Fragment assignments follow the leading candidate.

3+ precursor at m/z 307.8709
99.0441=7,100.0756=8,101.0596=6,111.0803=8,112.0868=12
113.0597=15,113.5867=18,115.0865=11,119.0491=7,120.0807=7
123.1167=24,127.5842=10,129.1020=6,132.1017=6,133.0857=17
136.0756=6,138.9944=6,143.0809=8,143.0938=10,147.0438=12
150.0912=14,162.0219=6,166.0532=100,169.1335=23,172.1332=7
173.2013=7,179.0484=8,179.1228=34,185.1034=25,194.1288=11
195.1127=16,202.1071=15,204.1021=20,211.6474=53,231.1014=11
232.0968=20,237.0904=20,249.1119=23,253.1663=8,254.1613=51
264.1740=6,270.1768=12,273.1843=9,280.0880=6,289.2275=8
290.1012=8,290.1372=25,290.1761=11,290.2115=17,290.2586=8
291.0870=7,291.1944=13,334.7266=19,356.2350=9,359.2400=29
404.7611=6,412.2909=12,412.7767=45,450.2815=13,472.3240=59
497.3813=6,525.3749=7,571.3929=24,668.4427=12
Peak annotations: 472.32 y4+, 254.16 b2+, 412.78 y7++, 359.24 y3+, 571.39 y5+, 334.73 y6++, 450.28 b4+, 668.44 y6+, 112.09 R-NH3 immonium, 127.58 b2++, 273.18 b5-H2O++, 132.10 y1+
Call: PRPVLRAL
Confidence in the match: almost certain
Mods: none; Chemical formula: C42H76N14O9; Mass error: -1.2 ppm; Bonds covered: 6 of 7; From protein: ATP-dependent RNA helicase DDX24 (DDX24, Q9GZR7); Species: Homo sapiens; Observed mass: 920.591 Da; Order taken from the database: R6-A7

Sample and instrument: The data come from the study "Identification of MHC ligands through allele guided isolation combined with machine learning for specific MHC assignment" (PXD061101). Sample: Homo sapiens. Sample conditions: strain: LP-1; material: cell line MHC class I immunopeptides; extract: 35% acetonitrile C18 elution. The workflow contained no protease digestion step. Precursors were fragmented using HCD; instrument: Q Exactive.